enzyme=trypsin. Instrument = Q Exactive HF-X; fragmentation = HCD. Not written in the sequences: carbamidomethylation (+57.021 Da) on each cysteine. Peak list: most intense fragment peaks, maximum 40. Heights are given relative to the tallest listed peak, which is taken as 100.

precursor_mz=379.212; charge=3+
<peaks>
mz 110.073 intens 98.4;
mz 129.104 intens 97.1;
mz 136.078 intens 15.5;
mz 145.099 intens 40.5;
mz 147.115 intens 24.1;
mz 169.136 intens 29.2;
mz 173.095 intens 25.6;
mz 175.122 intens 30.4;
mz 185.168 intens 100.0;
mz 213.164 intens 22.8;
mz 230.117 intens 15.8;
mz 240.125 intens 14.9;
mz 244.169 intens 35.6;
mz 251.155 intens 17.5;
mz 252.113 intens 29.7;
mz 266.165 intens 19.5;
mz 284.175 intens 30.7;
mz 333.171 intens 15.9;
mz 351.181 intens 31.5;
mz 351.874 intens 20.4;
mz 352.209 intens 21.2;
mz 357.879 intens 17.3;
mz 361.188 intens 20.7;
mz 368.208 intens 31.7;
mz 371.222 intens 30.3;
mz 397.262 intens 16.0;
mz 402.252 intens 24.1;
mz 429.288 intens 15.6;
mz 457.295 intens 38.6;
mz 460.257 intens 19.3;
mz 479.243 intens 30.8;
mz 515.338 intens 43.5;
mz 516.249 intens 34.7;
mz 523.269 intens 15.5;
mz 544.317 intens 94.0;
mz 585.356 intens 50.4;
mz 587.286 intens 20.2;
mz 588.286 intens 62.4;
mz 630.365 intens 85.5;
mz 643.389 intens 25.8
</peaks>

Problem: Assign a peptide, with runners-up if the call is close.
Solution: HNVQM[Oxidation]LIHK
Estimated confidence: firm, 99%
Could also be: n/a

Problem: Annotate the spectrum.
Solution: 147.12: y1 | 284.18: y2 | 397.26: y3 | 252.11: b2 | 351.18: b3 | 479.24: b4 | 240.13: b4(2+) | 129.10: y1-18 | 266.17: y2-18 | 333.17: b3-18 | 357.88: precursor-64(3+) | 110.07: Imm-H

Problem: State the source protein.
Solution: Putative leucine permease (BTBSAS_220019, A0A2X0S0A2, Brochothrix thermosphacta), residues 75 to 83; it is shared, with other genes numbering 1.

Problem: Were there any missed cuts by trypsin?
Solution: No, none.

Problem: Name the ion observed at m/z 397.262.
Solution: Peak m/z 397.262 -> y3: the last 3 residues (IHK), charge 1+.

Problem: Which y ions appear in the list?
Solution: y1, y2 and y3.